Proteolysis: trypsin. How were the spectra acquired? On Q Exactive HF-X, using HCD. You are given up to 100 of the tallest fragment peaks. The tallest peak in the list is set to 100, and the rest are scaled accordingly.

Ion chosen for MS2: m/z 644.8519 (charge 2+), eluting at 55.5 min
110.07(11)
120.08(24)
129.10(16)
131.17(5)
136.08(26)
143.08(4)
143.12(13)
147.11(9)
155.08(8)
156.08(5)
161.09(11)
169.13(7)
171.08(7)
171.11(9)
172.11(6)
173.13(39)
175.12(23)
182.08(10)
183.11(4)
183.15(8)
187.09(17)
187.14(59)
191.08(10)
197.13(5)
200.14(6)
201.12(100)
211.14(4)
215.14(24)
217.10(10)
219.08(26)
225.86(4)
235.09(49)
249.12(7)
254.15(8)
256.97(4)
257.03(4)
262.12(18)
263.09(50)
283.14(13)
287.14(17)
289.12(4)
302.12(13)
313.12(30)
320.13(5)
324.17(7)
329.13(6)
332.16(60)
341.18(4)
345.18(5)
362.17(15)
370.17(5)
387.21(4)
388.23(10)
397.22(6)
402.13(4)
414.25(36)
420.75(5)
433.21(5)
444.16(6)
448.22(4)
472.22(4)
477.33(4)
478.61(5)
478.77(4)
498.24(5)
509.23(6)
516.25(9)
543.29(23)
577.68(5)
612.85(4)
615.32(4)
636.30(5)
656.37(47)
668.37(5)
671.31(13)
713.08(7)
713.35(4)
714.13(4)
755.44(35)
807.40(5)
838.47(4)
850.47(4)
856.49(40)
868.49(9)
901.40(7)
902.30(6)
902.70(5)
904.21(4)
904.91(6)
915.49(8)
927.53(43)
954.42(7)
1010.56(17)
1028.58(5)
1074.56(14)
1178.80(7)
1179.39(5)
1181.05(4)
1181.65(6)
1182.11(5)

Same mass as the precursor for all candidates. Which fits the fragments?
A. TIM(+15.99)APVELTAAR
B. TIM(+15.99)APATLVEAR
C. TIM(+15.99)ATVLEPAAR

Best fit: C

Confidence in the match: 99%
Labelled peaks: 175.12 -> y1; 414.25 -> y4; 543.29 -> y5; 656.37 -> y6; 755.44 -> y7; 856.49 -> y8; 927.53 -> y9; 1074.56 -> y10; 215.14 -> b2; 362.17 -> b3; 433.21 -> b4; 397.22 -> y4-NH3; 838.47 -> y8-H2O; 1010.56 -> y10-CH4SO; 197.13 -> b2-H2O; 516.25 -> b5-H2O; 615.32 -> b6-H2O; 187.14 -> a2; 612.85 -> prec-CH4SO++; 302.12 -> int(M(+15.99)AT-H2O); 320.13 -> int(M(+15.99)AT); 332.16 -> int(IM(+15.99)A)